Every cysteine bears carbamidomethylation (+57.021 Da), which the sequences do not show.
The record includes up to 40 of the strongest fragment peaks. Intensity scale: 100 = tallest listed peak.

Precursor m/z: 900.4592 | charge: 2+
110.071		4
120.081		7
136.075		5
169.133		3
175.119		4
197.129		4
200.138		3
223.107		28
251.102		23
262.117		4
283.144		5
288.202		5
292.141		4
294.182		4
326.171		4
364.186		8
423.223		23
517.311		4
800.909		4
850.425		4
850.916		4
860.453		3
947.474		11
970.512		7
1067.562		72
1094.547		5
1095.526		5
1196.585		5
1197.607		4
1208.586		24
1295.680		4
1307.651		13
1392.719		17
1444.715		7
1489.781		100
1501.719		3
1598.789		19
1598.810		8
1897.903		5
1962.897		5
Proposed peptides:
* FYPPVEPPAAAWGEIR (confidence 99%)
Mods: none
Molecular formula: C87H122N20O22
Calculated mass: 1798.9043 Da
Share of listed intensity explained: 56%
Stretches of unproven order: F1-Y2, V5-E6, P8-E14
Fragment annotation:
1489.781,y14
1067.562,y10
423.223,int(PPVE)
1392.719,y13
120.081,imm F
970.512,y9
283.144,a2
136.075,imm Y
288.202,y2
175.119,y1
294.182,int(PPV)
326.171,int(PVE)
197.129,int(PV)
1295.680,y12
169.133,int(PV-CO)

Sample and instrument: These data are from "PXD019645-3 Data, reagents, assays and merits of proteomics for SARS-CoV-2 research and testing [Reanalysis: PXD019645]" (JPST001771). Conditions of this sample: material: cells. The proteins had been digested by trypsin. These spectra were measured on Orbitrap Fusion Lumos.